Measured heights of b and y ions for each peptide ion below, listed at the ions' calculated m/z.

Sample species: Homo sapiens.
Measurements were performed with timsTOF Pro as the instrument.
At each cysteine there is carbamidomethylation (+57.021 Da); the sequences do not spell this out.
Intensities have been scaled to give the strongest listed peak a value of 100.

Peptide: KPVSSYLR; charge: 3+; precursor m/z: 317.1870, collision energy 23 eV
288.203 62 y2
325.223 100 b3
451.266 71 y3
499.287 83 b5
625.330 97 y5

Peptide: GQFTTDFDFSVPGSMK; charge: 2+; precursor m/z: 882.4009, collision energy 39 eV
333.156 22 b3
365.185 21 y3
422.207 19 y4
434.203 10 b4
519.260 100 y5
535.251 23 b5
618.328 15 y6
650.278 14 b6
705.360 13 y7
797.346 10 b7
852.428 9 y8
912.373 5 b8
967.455 15 y9
1059.442 18 b9
1114.524 11 y10
1146.474 9 b10
1229.551 17 y11
1245.542 7 b11
1330.598 16 y12
1431.646 8 y13

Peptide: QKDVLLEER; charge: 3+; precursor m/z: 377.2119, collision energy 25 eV
257.161 41 b2
304.162 86 y2
372.188 50 b3
433.204 100 y3
471.256 40 b4
546.288 64 y4
584.340 78 b5
659.372 51 y5
758.441 47 y6

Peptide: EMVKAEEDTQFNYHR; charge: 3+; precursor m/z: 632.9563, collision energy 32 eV
261.090 73 b2
295.146 91 y4++
312.178 54 y2
360.159 57 b3
368.680 91 y5++
432.709 7 y6++
466.705 88 b8++
475.241 42 y3
483.233 57 y7++
517.229 100 b9++
589.284 91 y4
705.308 73 y11++
736.353 79 y5
769.355 70 y12++
817.376 45 b7
818.889 76 y13++
864.411 45 y6
932.403 11 b8
1033.451 18 b9
1080.486 45 y8
1161.509 38 b10

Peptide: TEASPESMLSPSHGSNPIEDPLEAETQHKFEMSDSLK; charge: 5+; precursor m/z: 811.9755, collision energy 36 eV
231.098 79 b2
260.197 64 y2
302.135 70 b3
389.167 65 b4
405.189 59 y7++
462.256 67 y4
542.771 92 y9++
615.262 44 b6
702.294 85 b7
790.375 79 y13++
806.849 76 b16++
809.371 62 y7
825.893 79 y14++
890.415 91 y15++
946.419 47 b9
946.957 100 y16++
956.439 78 y8
995.483 47 y17++
1033.451 60 b10
1033.952 59 b20++
1084.534 23 y9
1117.518 30 y19++
1222.586 77 y21++
1349.652 58 y11
1486.664 40 b28++

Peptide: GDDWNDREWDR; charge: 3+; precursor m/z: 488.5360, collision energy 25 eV
381.188 100 y5++
438.702 33 y6++
476.225 38 y3
494.691 47 b8++
495.723 87 y7++
588.763 85 y8++
605.268 16 y4
646.276 37 y9++

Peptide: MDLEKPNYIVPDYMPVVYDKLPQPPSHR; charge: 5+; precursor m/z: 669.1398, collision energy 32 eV
247.075 100 b2
496.263 39 y4
587.820 71 y10++
593.315 83 y5
617.296 51 b5
768.420 70 y13++
816.946 48 y14++
818.427 24 y7
882.467 15 y15++
931.511 14 y8
991.455 20 b8
1203.608 25 b10

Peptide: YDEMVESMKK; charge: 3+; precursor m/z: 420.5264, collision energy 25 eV
247.144 74 y4++
279.098 54 b2
361.199 60 y6++
406.248 66 y3
408.140 51 b3
493.280 67 y4
539.181 55 b4
622.323 100 y5
721.391 46 y6
852.432 42 y7
981.474 33 y8

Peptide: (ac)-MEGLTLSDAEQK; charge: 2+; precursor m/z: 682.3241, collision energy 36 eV
275.171 32 y2
303.101 29 b2
360.122 25 b3
404.214 25 y3
473.206 30 b4
475.251 26 y4
574.254 14 b5
590.278 24 y5
677.310 66 y6
687.338 22 b6
774.370 10 b7
790.394 45 y7
891.442 100 y8
1004.526 8 y9
1061.547 33 y10
1190.590 6 y11

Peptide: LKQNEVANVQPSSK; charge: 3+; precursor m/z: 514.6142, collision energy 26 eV
321.177 81 y3
370.245 65 b3
418.230 100 y4
484.288 15 b4
546.288 80 y5
611.333 48 b11++
613.330 56 b5
645.357 52 y6
712.399 52 b6
759.400 40 y7
783.436 55 b7
830.437 47 y8
897.479 35 b8
929.505 96 y9
996.547 60 b9
1124.606 51 b10

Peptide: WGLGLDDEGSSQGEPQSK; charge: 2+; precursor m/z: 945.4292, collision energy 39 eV
357.192 69 b3
414.214 75 b4
459.256 86 y4
642.325 100 b6
645.320 28 y6
757.352 42 b7
773.379 45 y7
860.411 39 y8
886.394 77 b8
943.416 78 b9
947.443 87 y9
1004.464 41 y10
1431.602 37 b14
1533.666 32 y15

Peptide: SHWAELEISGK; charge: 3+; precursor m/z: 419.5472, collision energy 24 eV
291.166 85 y3
404.250 24 y4
411.178 65 b3
482.215 56 b4
533.293 100 y5
611.257 8 b5
646.377 45 y6

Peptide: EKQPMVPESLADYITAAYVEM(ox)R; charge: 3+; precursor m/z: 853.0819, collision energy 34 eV
322.154 53 y2
386.203 62 b3
451.197 39 y3
478.729 57 y8++
535.271 48 y9++
550.265 33 y4
614.297 48 b5
713.329 59 y5
713.365 32 b6
744.856 100 b13++
784.366 17 y6
855.403 37 y7
887.440 38 b16++
922.940 43 y16++
939.460 32 b8
956.451 30 y8
1004.490 38 b18++
1026.492 49 b9
1054.024 39 b19++
1069.535 6 y9
1139.577 13 b10
1192.063 34 b21++

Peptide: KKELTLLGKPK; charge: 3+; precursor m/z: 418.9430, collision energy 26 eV
244.166 45 y2
372.261 66 y3
429.282 79 y4
499.324 63 b4
542.366 55 y5
600.372 76 b5
655.450 100 y6
713.456 52 b6